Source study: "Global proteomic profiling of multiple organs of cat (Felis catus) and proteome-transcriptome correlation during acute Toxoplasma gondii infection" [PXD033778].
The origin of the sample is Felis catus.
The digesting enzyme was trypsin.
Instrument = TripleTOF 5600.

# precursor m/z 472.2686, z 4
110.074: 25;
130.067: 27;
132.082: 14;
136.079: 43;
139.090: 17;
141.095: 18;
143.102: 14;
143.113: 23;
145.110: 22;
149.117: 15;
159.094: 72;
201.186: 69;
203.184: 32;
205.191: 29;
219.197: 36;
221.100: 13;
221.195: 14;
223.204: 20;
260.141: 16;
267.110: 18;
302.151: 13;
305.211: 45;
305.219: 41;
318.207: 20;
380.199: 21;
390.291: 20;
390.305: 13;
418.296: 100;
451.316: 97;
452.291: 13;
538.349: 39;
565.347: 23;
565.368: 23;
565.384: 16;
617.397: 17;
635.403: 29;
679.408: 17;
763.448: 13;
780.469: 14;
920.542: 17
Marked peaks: 451.316 y1 +K[+304.2054], 538.349 y2 +S, 635.403 y3 +P, 318.207 y3(2+), 920.542 y6 +LGD, 418.296 b1 +[+304.2054]-I, 565.368 b2 +F, 679.408 b3 +N, 780.469 b4 +T, 617.397 y3-H2O, 390.305 a1, 159.094 imm. W, 305.211 intact tag
Top hit: [+304.2054]-IFNTWLGDPSK[+304.2054]
Estimated confidence: high, 99%
Elemental formula: C74[13C]14H136N20[15N]2O23; Calculated mass: 1885.0559 Da; Precursor error: -5.6 ppm; Bonds covered: 8 of 10; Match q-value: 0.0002; Order taken from the database: L6-D8